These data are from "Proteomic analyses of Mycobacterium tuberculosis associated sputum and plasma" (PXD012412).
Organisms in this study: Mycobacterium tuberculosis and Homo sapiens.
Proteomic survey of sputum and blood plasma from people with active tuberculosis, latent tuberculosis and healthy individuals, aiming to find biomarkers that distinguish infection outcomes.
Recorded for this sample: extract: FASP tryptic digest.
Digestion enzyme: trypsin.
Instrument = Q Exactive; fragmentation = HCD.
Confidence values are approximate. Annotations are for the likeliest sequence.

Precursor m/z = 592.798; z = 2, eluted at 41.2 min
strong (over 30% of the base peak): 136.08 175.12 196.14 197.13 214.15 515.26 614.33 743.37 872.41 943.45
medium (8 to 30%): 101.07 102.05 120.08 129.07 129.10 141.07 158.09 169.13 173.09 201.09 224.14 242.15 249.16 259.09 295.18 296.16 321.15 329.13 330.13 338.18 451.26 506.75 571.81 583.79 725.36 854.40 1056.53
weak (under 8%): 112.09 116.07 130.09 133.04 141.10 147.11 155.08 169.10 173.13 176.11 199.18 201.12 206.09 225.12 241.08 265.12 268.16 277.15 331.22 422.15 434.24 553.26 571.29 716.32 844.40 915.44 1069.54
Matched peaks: 943.45 [y7], 175.12 [y1], 743.37 [y5], 614.33 [y4], 214.15 [a2], 872.41 [y6], 136.08 [Imm-Y], 201.09 [int AE], 224.14 [b2-H2O], 583.79 [prec-H2O++], 338.18 [y2], 451.26 [y3], 321.15 [y2-NH3], 102.05 [Imm-E], 854.40 [y6-H2O], 1056.53 [y8], 173.09 [int AE-CO], 330.13 [int AEE], 296.16 [b3-NH3], 725.36 [y5-H2O], 259.09 [int EE], 242.15 [b2], 101.07 [a1], 295.18 [b3-H2O], 249.16 [int YL-CO], 158.09 [y1-NH3], 225.12 [b2-NH3], 277.15 [int YL], 434.24 [y3-NH3], 716.32 [b6-H2O], 112.09 [Imm-R-NH3], 241.08 [int EE-H2O], 422.15 [int EEY], 553.26 [b5-H2O]
First choice: QLAEEYLYR
Probability correct: 99%
Mods: none
Formula: C54H81N13O17
Calculated monoisotopic mass: 1183.5873 Da
Share of listed intensity explained: 63%
Bonds covered: 8 of 8
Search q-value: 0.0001
Protein: Matrix metalloproteinase-9 (MMP9, P14780)
Observed mass: 1183.581 Da
Residues the ladder does not order: none